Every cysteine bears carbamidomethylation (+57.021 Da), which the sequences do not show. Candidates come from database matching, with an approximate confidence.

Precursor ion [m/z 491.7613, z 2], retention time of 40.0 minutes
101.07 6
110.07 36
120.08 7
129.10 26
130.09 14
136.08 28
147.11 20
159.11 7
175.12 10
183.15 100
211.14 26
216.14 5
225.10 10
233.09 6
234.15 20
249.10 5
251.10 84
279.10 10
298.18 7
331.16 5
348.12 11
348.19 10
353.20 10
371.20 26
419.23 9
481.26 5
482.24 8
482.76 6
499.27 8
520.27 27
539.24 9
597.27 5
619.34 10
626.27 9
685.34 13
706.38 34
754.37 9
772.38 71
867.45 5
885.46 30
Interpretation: PLSWQHSK
Conf.: 0.99
Mods: none | Precursor mass error: +4.9 ppm | Intensity explained: 63% | Protein: Protein ELYS (AHCTF1, Q8WYP5) | Protein positions: 838-845 | Organism: Homo sapiens | Neutral mass: 981.508 Da
Identified fragments:
101.07 6 immonium Q
110.07 36 immonium H
120.08 7 n/a
129.10 26 y1-H2O
130.09 14 y1-NH3
136.08 28 n/a
147.11 20 y1
159.11 7 n/a
175.12 10 n/a
183.15 100 a2
211.14 26 b2
216.14 5 y2-H2O
225.10 10 int(HS)
233.09 6 n/a
234.15 20 y2
249.10 5 n/a
251.10 84 n/a
279.10 10 n/a
298.18 7 b3
331.16 5 n/a
348.12 11 n/a
348.19 10 n/a
353.20 10 y3-H2O
371.20 26 y3
419.23 9 n/a
481.26 5 y4-H2O
482.24 8 y4-NH3
482.76 6 p-H2O++
499.27 8 y4
520.27 27 n/a
539.24 9 int(SWQH)
597.27 5 n/a
619.34 10 n/a
626.27 9 n/a
685.34 13 y5
706.38 34 n/a
754.37 9 y6-H2O
772.38 71 y6
867.45 5 y7-H2O
885.46 30 y7

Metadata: Material from Homo sapiens was analysed. Conditions of this sample: material: cell line; strain: A2780. Digestion was done with trypsin. Fragmentation technique: HCD.